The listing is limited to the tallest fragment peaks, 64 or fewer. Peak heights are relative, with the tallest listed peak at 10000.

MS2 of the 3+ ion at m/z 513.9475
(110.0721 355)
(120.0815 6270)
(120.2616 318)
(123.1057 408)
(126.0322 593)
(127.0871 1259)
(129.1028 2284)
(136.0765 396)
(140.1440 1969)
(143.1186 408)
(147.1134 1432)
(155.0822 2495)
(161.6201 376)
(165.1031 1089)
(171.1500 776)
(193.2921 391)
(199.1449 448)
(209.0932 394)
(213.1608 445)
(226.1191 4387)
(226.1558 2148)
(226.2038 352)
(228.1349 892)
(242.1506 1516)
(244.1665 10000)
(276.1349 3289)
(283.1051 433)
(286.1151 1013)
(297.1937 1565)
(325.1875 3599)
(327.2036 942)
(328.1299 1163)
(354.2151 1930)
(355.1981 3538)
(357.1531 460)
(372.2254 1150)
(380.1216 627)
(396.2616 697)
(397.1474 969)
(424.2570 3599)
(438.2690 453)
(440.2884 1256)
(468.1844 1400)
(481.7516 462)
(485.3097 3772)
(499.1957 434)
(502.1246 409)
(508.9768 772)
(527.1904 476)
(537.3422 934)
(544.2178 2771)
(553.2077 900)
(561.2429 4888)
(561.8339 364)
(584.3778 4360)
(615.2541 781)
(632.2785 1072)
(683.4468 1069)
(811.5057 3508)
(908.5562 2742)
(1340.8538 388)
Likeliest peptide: FQGNNAPGAVVLQPK 99%
Calculated mass: 1538.8205 Da | Intensity explained: 82% | Cleavages seen: 10 of 14 | Neutral mass: 1538.821 Da | Residues whose order the peaks leave open: F1-Q2, G3-N5, G8-A9
Peak identities:
(110.0721 355) <none>
(120.0815 6270) <immonium F>
(120.2616 318) <none>
(123.1057 408) <none>
(126.0322 593) <none>
(127.0871 1259) <int PG-28>
(129.1028 2284) <y1-18>
(136.0765 396) <none>
(140.1440 1969) <none>
(143.1186 408) <none>
(147.1134 1432) <y1>
(155.0822 2495) <int PG>
(161.6201 376) <none>
(165.1031 1089) <none>
(171.1500 776) <int VV-28>
(193.2921 391) <none>
(199.1449 448) <int VV>
(209.0932 394) <none>
(213.1608 445) <int VL>
(226.1191 4387) <int QP>
(226.1558 2148) <y2-18>
(226.2038 352) <none>
(228.1349 892) <int GAV>
(242.1506 1516) <int LQ>
(244.1665 10000) <y2>
(276.1349 3289) <b2>
(283.1051 433) <none>
(286.1151 1013) <int GNN>
(297.1937 1565) <none>
(325.1875 3599) <int PGAV>
(327.2036 942) <int GAVV>
(328.1299 1163) <none>
(354.2151 1930) <y3-18>
(355.1981 3538) <y3-17>
(357.1531 460) <int GNNA>
(372.2254 1150) <y3>
(380.1216 627) <none>
(396.2616 697) <none>
(397.1474 969) <none>
(424.2570 3599) <int PGAVV>
(438.2690 453) <int VLQP>
(440.2884 1256) <int VVLQ>
(468.1844 1400) <none>
(481.7516 462) <none>
(485.3097 3772) <y4>
(499.1957 434) <none>
(502.1246 409) <none>
(508.9768 772) <none>
(527.1904 476) <none>
(537.3422 934) <int PGAVVL>
(544.2178 2771) <b5-17>
(553.2077 900) <none>
(561.2429 4888) <b5>
(561.8339 364) <none>
(584.3778 4360) <y5>
(615.2541 781) <b6-17>
(632.2785 1072) <b6>
(683.4468 1069) <y6>
(811.5057 3508) <y8>
(908.5562 2742) <y9>
(1340.8538 388) <none>

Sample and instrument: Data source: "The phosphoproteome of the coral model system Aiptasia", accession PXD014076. Sample species: Exaiptasia diaphana. The digesting enzyme was trypsin. Fragments with a clear isotope pattern were recalculated as singly charged ions.